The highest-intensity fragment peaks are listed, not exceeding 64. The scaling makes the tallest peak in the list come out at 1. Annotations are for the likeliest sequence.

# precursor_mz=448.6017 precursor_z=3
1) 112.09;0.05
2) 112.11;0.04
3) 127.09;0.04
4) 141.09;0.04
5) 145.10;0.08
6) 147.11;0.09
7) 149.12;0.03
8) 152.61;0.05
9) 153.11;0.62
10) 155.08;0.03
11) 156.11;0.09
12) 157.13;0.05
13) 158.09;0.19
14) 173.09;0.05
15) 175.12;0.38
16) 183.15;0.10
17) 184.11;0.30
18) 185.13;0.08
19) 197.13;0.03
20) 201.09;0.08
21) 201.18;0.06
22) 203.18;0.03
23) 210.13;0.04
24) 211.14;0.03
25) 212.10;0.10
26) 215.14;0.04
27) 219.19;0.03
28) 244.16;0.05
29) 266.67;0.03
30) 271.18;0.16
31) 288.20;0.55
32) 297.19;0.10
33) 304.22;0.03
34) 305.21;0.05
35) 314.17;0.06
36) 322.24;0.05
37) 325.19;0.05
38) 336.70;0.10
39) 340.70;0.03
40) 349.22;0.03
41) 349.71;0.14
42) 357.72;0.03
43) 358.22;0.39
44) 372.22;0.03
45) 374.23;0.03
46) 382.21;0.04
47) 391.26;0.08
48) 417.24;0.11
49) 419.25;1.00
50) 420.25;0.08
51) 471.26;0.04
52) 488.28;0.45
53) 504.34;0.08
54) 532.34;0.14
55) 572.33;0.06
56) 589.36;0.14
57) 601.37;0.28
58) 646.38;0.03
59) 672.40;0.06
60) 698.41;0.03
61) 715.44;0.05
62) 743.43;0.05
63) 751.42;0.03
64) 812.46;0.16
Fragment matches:
- y1 +R, 175.12
- y2 +L, 288.20
- y3 +E, 417.24
- y4 +A, 488.28
- y5 +L, 601.37
- y8 +GT(-18.01)A, 812.46
- b1 +(+304.21)-N, 419.25
- b2 +L, 532.34
- b3 +G, 589.36
- b4 +T(-18.01), 672.40
- b5 +A, 743.43
- y1-NH3, 158.09
- y2-NH3, 271.18
- y4-NH3, 471.26
- b3-NH3, 572.33
- a1, 391.26
- a2, 504.34
- a5, 715.44
- internal T(-18.01)A-CO, 127.09
- internal T(-18.01)A, 155.08
- internal AL-CO, 157.13
- internal AE-CO, 173.09
- internal AL, 185.13
- internal AE, 201.09
- internal GT(-18.01)A, 212.10
- internal LAE, 314.17
- internal LGT(-18.01)A, 325.19
- imm. R-NH3, 112.09
- whole tag, 305.21
Ranked matches: {"(+304.21)-NLGT(-18.01)ALAELR": "90%"}
Modified residues: an iTRAQ 8-plex tag on the N-terminus and dehydration on T4
Molecular formula: C52[13C]7H102N17[15N]O17
Theoretical neutral mass: 1342.7876 Da
Cleavages seen: 9 of 9
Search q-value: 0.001
Precursor neutral mass: 1342.783 Da

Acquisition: Organism(s): Capra hircus. Sample details: strain: Anhui white goat; material: ovary; itraq mix: prepubertal and pubertal ovaries. The peptides result from digestion with trypsin. Acquisition was done on Q Exactive HF.